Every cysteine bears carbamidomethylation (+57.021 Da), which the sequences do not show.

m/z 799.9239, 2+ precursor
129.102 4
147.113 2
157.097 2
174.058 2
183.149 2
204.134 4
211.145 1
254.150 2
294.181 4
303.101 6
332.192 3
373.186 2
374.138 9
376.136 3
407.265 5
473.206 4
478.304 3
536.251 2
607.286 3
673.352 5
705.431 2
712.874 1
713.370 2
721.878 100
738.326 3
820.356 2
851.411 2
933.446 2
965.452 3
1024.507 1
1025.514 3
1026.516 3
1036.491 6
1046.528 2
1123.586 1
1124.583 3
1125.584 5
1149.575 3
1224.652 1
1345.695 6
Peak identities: 147.113 is y1, 204.134 is y2, 332.192 is y4, 607.286 is y7, 738.326 is y8, 851.411 is y9, 965.452 is y10, 1036.491 is y11, 1149.575 is y12, 1345.695 is y14, 673.352 is y14++, 721.878 is y15++, 157.097 is b1, 254.150 is b2, 712.874 is y15-H2O++, 713.370 is y15-NH3++, 129.102 is a1, 294.181 is internal PPV, 407.265 is internal PPVL, 478.304 is internal PPVLA
Rank 1: [+43.0058]-LPPVLANLMGSMGAGK - 99%
Modifications: carbamylation on the N-terminus | Molecular formula: C69H119N19O20S2 | Matched intensity: 75%

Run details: The analysed material came from Homo sapiens. Sample details: strain: U2OS; treatment: untreated; time: 0 h; extract: His10-SUMO-2 conjugate purification (denaturing). Digestion was done with trypsin. Fragmented by HCD.